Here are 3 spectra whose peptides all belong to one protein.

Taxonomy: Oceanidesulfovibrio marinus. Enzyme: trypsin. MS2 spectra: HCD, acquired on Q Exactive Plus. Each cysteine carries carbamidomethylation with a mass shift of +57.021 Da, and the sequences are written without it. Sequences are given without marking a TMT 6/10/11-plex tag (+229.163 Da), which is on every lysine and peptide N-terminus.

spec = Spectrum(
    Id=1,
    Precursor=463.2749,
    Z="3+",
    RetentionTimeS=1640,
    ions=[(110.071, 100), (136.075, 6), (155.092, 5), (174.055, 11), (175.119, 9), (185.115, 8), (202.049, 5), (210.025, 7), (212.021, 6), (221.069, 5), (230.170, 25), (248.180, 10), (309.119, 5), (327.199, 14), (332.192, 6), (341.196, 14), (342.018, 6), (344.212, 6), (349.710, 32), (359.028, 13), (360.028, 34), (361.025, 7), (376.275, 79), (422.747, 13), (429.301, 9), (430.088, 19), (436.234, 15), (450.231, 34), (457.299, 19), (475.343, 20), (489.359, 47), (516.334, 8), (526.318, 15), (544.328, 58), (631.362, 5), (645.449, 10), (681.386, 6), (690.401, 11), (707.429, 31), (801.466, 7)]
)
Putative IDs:
1. GGLSHW[Dioxidation]IK | fairly high
Matched peaks: immonium H = 110.071; y1 = 376.275; b4 = 544.328; y2 = 489.359; b6^2+ = 450.231; y3 = 707.429; tag ion = 230.170; b3 = 457.299; b4-H2O = 526.318; b5^2+ = 341.196; y4^2+ = 422.747; y3-NH3 = 690.401; a3 = 429.301; a4 = 516.334; b2 = 344.212; b5-H2O^2+ = 332.192; b5 = 681.386

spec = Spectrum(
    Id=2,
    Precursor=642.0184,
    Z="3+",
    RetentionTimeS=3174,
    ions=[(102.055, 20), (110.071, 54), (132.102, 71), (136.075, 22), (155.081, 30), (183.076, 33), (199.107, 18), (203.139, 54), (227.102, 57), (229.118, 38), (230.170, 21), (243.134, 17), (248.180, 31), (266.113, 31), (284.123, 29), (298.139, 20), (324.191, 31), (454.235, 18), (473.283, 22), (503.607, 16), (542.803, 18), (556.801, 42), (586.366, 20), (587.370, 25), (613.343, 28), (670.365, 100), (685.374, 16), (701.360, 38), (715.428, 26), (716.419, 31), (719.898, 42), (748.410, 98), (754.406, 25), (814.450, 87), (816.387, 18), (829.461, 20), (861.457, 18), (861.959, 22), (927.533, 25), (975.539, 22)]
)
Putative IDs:
1. TVDM[Oxidation]VLAHLNVGPEAL | high
Matched peaks: b10^2+ = 670.365; b12^2+ = 748.410; y1 = 132.102; immonium H = 110.071; y2 = 203.139; b11^2+ = 719.898; b8^2+ = 556.801; internal-GPE-H2O = 266.113; internal-GPE = 284.123; b9^2+ = 613.343; b14^2+ 13C = 861.959; b7 = 975.539; tag ion = 230.170; internal-PEA = 298.139; immonium E = 102.055; b14^2+ = 861.457

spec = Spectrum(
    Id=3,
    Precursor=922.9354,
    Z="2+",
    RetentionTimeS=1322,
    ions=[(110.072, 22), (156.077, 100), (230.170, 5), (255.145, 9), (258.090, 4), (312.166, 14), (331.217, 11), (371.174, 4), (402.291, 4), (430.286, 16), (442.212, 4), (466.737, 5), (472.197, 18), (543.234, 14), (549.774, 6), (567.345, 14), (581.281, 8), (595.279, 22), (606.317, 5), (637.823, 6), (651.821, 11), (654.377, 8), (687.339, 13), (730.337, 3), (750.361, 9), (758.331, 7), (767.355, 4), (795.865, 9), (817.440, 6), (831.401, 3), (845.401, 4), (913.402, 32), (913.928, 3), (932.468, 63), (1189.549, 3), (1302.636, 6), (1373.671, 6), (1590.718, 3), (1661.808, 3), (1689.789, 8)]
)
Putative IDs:
1. TVHSYDPCIACGVH | high
Matched peaks: y1 = 156.077; b6 = 932.468; y8 = 913.402; immonium H = 110.072; b8^2+ = 595.279; y4 = 472.197; b2 = 430.286; y3 = 312.166; y5 = 543.234; b3 = 567.345; b10^2+ = 687.339; b1 = 331.217; b9^2+ = 651.821; b12^2+ = 795.865; y2 = 255.145; b4 = 654.377; b13 = 1689.789; b5 = 817.440; b10 = 1373.671; b9 = 1302.636; tag ion = 230.170; internal-PCI = 371.174; internal-PC = 258.090; b13^2+ = 845.401; internal-PCIA = 442.212; a2 = 402.291; b11^2+ = 767.355; prec-H2O^2+ = 913.928; b12 = 1590.718; b8 = 1189.549

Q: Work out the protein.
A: Periplasmic [NiFe] hydrogenase large subunit (DQK91_07035, A0A6P1ZIP9).

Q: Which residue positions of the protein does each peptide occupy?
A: TVDMVLAHLNVGPEAL (392-407), GGLSHWIK (467-474), TVHSYDPCIACGVH (526-539).

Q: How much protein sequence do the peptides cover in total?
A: The peptides cover 38 of the 554 residues, i.e. 7%.